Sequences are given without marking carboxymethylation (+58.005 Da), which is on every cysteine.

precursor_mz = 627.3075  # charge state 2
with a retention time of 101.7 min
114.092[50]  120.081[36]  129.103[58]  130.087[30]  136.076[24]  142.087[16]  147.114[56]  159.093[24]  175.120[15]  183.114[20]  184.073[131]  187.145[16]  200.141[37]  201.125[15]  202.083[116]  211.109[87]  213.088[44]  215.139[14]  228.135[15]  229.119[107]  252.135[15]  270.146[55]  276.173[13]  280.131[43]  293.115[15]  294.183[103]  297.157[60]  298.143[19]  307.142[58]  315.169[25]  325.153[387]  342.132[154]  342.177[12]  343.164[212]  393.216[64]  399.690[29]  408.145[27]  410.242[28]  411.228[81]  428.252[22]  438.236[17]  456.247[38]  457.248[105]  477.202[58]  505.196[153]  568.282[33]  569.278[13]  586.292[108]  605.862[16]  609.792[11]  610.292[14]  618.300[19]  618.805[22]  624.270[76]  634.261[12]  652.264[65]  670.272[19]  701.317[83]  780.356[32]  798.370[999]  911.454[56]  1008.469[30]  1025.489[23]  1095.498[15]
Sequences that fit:
1. [+27.9949]-ISNIPDEYFK - 0.85
2. IS[+27.9949]NIPDEYFK - 0.05
Formula: C58H84N12O19
Calculated mass: 1252.5976 Da
Mass error: +2.3 ppm
Backbone bonds with an ion: 9 of 9
Precursor neutral mass: 1252.600 Da
Marked peaks (first sequence):
114.092[50] [a1]  120.081[36] [imm. F]  129.103[58] [y1-H2O]  130.087[30] [y1-NH3]  136.076[24] [imm. Y]  142.087[16] [b1]  147.114[56] [y1]  159.093[24] [?]  175.120[15] [?]  183.114[20] [?]  184.073[131] [int. SN-H2O]  187.145[16] [?]  200.141[37] [int. NI-CO]  201.125[15] [a2]  202.083[116] [int. SN]  211.109[87] [b2-H2O]  213.088[44] [int. PD]  215.139[14] [?]  228.135[15] [int. NI]  229.119[107] [b2]  252.135[15] [?]  270.146[55] [?]  276.173[13] [y2-H2O]  280.131[43] [?]  293.115[15] [int. EY]  294.183[103] [y2]  297.157[60] [?]  298.143[19] [?]  307.142[58] [?]  315.169[25] [a3]  325.153[387] [b3-H2O]  342.132[154] [int. PDE]  342.177[12] [?]  343.164[212] [b3]  393.216[64] [?]  399.690[29] [y6++]  408.145[27] [int. DEY]  410.242[28] [?]  411.228[81] [?]  428.252[22] [a4]  438.236[17] [b4-H2O]  456.247[38] [b4]  457.248[105] [y3]  477.202[58] [?]  505.196[153] [int. PDEY]  568.282[33] [y4-H2O]  569.278[13] [?]  586.292[108] [y4]  605.862[16] [?]  609.792[11] [?]  610.292[14] [?]  618.300[19] [prec-H2O++]  618.805[22] [prec-H2O++ isotope]  624.270[76] [?]  634.261[12] [?]  652.264[65] [int. PDEYF]  670.272[19] [?]  701.317[83] [y5]  780.356[32] [?]  798.370[999] [y6]  911.454[56] [y7]  1008.469[30] [y8-NH3]  1025.489[23] [?]  1095.498[15] [y9-NH3]

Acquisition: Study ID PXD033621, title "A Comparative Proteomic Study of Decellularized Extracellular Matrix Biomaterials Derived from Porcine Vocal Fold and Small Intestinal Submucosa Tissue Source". The analysed material came from Sus scrofa. Experimental condition: material: vocal fold; treatment: decellularized. Peptides were generated by digestion with trypsin. Acquisition instrument: Orbitrap Fusion.